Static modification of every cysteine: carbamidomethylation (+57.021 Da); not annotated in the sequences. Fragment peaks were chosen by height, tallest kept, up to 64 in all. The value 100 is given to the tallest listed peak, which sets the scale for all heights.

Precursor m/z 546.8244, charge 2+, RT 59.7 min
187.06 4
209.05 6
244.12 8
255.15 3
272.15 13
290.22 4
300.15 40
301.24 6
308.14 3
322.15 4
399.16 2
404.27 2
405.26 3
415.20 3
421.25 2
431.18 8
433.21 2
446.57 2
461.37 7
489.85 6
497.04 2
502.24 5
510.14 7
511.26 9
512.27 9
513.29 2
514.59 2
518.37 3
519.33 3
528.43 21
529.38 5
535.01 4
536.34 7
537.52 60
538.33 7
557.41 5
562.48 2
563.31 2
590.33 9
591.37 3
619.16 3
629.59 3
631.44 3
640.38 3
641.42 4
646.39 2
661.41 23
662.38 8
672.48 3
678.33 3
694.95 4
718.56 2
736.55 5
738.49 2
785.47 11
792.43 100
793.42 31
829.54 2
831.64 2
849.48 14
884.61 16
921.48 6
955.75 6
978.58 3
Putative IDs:
- HAVIDTVLPK - almost certain, 99%
Modifications: none | Calculated mass: 1091.6339 Da | Share of listed intensity explained: 26% | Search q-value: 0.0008 | Organism: Bacillus subtilis | Residues the ladder does not order: H1-A2, T6-V7, P9-K10
Peaks accounted for:
| m/z | ion |
|---|---|
| 209.05 | b2 |
| 244.12 | y2 |
| 290.22 | b3-18 |
| 308.14 | b3 |
| 421.25 | b4 |
| 518.37 | b5-18 |
| 536.34 | b5 |
| 537.52 | prec-18(2+) |
| 557.41 | y5 |
| 672.48 | y6 |
| 736.55 | b7 |
| 785.47 | y7 |
| 849.48 | b8 |
| 884.61 | y8 |

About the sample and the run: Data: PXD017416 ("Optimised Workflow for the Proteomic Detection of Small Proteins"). The sample under study is from Bacillus subtilis subsp. subtilis str. 168. Sample details: strain: 168 trp+; material: cells; extract: trypsin digest; method: LTQ Orbitrap Elite, CID. The digesting enzyme was trypsin. Fragmentation by CID. The fragment scans are low resolution (about ±0.5 m/z).